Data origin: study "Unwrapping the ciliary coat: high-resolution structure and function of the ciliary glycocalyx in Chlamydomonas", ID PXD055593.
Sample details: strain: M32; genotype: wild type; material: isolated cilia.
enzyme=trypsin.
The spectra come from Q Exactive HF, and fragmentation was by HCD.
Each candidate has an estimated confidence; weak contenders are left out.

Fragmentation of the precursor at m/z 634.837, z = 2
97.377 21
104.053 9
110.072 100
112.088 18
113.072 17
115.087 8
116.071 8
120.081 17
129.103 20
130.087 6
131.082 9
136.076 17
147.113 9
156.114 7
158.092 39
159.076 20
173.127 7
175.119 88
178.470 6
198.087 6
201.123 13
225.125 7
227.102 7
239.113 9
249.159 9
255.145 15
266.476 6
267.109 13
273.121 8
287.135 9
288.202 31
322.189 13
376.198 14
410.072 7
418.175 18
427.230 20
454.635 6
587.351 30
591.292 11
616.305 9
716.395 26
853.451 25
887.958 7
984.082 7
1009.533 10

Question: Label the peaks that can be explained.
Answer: 110.072 imm. H | 175.119 y1+ | 158.092 y1-NH3+ | 288.202 y2+ | 587.351 y5+ | 716.395 y6+ | 853.451 y7+ | 159.076 b2+ | 427.230 y7++ | 112.088 imm. R-NH3 | 267.109 int. HE | 1009.533 y9+ | 239.113 int. HE-CO | 131.082 a2+

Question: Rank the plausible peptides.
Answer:
1. ASTGVHEAVELR: 0.99

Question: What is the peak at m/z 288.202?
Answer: At m/z 288.202: y2+, corresponding to the last 2 residues (LR), charge 1+.

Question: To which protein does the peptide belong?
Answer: phosphopyruvate hydratase (CHLRE_12g513200v5, A8JH98), residues 83 to 94 (shared; other genes: 1).